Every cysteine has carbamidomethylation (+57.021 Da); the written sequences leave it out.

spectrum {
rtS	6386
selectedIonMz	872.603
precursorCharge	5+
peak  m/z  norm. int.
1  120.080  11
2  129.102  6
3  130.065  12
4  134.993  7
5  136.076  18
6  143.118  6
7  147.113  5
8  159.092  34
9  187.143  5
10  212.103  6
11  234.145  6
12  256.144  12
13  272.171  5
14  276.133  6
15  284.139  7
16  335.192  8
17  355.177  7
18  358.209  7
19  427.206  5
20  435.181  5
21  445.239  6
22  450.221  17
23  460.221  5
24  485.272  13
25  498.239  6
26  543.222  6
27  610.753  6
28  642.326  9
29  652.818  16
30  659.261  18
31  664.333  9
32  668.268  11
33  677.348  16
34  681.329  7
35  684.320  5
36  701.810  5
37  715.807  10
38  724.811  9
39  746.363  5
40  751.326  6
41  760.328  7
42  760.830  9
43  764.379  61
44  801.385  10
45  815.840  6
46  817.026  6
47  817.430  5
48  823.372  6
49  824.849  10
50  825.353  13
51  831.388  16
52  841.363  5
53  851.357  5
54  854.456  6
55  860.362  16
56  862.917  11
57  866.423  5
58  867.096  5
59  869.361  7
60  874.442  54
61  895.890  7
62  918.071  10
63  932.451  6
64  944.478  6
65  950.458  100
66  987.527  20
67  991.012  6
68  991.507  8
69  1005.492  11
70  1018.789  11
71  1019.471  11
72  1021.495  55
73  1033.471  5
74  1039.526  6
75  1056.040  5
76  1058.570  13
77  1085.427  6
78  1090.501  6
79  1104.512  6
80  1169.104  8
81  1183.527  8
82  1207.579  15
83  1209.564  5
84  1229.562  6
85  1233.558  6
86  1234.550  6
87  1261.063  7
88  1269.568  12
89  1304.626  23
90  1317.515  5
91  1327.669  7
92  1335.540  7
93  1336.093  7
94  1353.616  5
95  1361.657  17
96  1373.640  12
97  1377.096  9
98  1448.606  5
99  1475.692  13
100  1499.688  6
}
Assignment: [Acetyl]-NKHM[Oxidation]NADTDYSIAEAAFNKGETAMTINGPWAWSNIDTSK isolated at M+1
Reliability: uncertain, 55%
Other possibilities: NK[Acetyl]HM[Oxidation]NADTDYSIAEAAFNKGETAMTINGPWAWSNIDTSK isolated at M+1 - uncertain, 40%
Too few site-determining ions to place the modification firmly.
Source protein: Maltose/maltodextrin-binding periplasmic protein (malE, P0AEX9); Residues: 227-265; Taxon: Escherichia coli
Peak labels (top candidate):
147.113  y1 +K
234.145  y2 +S
335.192  y3 +T
450.221  y4 +D
677.348  y6 +NI
764.379  y7 +S
950.458  y8 +W
1021.495  y9 +A
1207.579  y10 +W
1304.626  y11 +P
652.818  y11^2+
1361.657  y12 +G
681.329  y12^2+
1475.692  y13 +N
869.361  b7
435.181  b7^2+
1085.427  b9 +TD
543.222  b9^2+
1335.540  b11 +YS
668.268  b11^2+
1448.606  b12 +I
724.811  b12^2+
760.328  b13^2+ +A
824.849  b14^2+ +E
860.362  b15^2+ +A
895.890  b16^2+ +A
1090.501  b19^2+ +FNK
1183.527  b21^2+ +GE
1269.568  b23^2+ +TA
1018.789  b28^3+
129.102  y1-H2O
159.092  y3-H2O^2+
746.363  y7-H2O
932.451  y8-H2O
851.357  b7-H2O
1317.515  b11-H2O
659.261  b11-H2O^2+
715.807  b12-H2O^2+
751.326  b13-H2O^2+
815.840  b14-H2O^2+
1261.063  b23-NH3^2+
1377.096  b25-NH3^2+
841.363  a7
256.144  internal-PW-CO
284.139  internal-PW
355.177  internal-PWA
460.221  internal-MTIN
120.080  imm F
136.076  imm Y
760.830  b13^2+ 13C
825.353  b14^2+ 13C

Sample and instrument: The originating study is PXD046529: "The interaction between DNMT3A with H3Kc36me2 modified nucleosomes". Taxonomy: Homo sapiens. DNMT3A1(1-427):H3Kc36me2 nucleosome complex cross-linked with EDC/sulfo-NHS, high-MW SDS-PAGE bands excised, trypsin digested, StageTip desalted; EASY-Spray 50 cm C18 nanoLC, Orbitrap Fusion Lumos, DDA, HCD, high/high acquisition. Proteins were subjected to digestion with trypsin. What were the spectra measured on? Orbitrap Fusion Lumos.